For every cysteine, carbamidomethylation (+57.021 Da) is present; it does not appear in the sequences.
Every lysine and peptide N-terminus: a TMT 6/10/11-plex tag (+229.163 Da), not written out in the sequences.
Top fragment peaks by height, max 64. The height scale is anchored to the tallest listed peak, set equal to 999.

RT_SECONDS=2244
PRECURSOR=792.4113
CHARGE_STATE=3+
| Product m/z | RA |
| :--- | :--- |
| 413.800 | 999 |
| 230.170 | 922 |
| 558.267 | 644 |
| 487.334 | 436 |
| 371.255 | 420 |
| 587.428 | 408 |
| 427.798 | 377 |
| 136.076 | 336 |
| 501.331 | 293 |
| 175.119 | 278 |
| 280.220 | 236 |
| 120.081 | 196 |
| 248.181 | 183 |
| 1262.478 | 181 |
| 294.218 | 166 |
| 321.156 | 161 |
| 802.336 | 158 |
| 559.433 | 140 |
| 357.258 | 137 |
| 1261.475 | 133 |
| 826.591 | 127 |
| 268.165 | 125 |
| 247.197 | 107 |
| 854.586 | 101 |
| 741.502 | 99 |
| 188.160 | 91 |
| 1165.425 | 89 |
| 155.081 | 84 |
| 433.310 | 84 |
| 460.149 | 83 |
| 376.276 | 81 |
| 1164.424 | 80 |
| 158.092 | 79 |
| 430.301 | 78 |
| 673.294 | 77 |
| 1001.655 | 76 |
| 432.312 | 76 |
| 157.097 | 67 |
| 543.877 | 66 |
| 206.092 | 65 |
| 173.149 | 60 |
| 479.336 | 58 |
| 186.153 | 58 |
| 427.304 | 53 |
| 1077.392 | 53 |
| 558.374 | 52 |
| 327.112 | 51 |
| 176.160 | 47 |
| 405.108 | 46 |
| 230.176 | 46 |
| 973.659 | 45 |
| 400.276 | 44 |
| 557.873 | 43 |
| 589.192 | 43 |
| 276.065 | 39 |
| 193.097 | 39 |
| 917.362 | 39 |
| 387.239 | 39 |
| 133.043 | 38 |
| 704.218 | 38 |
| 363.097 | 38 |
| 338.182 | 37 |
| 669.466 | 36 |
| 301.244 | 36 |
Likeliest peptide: KPGIFIPSCDEDGYYR [confident]
Mods: only the fixed ones
Mass error: +3.7 ppm
Explained intensity: 66%
Protein match: SPARC/osteonectin, cwcv and kazal like domains proteoglycan 2 (Spock2, A0ABK0M3A9)
Protein positions: 328-343
Species: Rattus norvegicus
Neutral mass: 2374.212 Da
Order taken from the database: P2-G3, G13-Y14
Identified fragments: Imm-F 120.081; Imm-C(cam) 133.043; Imm-Y 136.076; internal-PG 155.081; y1-NH3+ 158.092; y1+ 175.119; whole tag 230.170; internal-PGI 268.165; internal-CD 276.065; b1++ 294.218; y2-NH3+ 321.156; y2+ 338.182; internal-SCD 363.097; b3++ 371.255; internal-CDE 405.108; b4++ 427.798; internal-PSCD 460.149; b5++ 501.331; b6++ 557.873; y4+ 558.267; b6++ 13C 558.374; a1+ 559.433; b1+ 587.428; internal-PSCDE 589.192; y5+ 673.294; internal-PSCDED 704.218; b3+ 741.502; y6+ 802.336; a4+ 826.591; b4+ 854.586; y7+ 917.362; a5+ 973.659; b5+ 1001.655; y8+ 1077.392; y9+ 1164.424; y9+ 13C 1165.425; y10+ 1261.475; y10+ 13C 1262.478

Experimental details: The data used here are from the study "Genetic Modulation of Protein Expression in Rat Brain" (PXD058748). This sample is of Rattus norvegicus origin. The sample: material: whole brain. Proteins were cut into peptides with trypsin. Note that the data were acquired on Orbitrap Fusion with HCD fragmentation.